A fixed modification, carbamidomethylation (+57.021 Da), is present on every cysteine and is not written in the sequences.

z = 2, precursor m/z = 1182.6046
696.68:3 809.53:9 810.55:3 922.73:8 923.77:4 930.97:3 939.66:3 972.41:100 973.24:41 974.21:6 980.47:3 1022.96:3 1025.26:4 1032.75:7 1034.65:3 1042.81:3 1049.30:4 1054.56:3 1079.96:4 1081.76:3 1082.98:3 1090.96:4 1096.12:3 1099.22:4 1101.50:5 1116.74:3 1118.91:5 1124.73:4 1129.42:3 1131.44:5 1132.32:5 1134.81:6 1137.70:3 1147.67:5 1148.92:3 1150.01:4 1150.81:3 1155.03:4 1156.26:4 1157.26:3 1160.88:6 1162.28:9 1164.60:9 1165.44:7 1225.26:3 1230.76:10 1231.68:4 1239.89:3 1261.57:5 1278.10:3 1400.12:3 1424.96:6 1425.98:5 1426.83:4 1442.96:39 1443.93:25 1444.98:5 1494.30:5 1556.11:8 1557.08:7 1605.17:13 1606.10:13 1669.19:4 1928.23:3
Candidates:
1. APIGVEEIIPDGTLSYFDKDGK (confidence 0.60)
2. other (confidence 0.40)
Matched peaks:
| m/z | ion |
|---|---|
| 696.68 | b(7) |
| 809.53 | b(8) |
| 810.55 | b(8) M+1 |
| 922.73 | b(9) |
| 923.77 | b(9) M+1 |
| 1116.74 | b(11)-H2O |
| 1134.81 | b(11) |
| 1230.76 | y(11) |
| 1231.68 | y(11) M+1 |
| 1424.96 | y(13)-H2O |
| 1442.96 | y(13) |
| 1443.93 | y(13) M+1 |
| 1556.11 | y(14) |
| 1557.08 | y(14) M+1 |
| 1669.19 | y(15) |

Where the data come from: The sample is from Selaginella moellendorffii. Proteins were digested with trypsin. The mass spectrometer used for acquisition was Orbitrap Fusion Lumos. The fragment scans are low resolution (about ±0.5 m/z).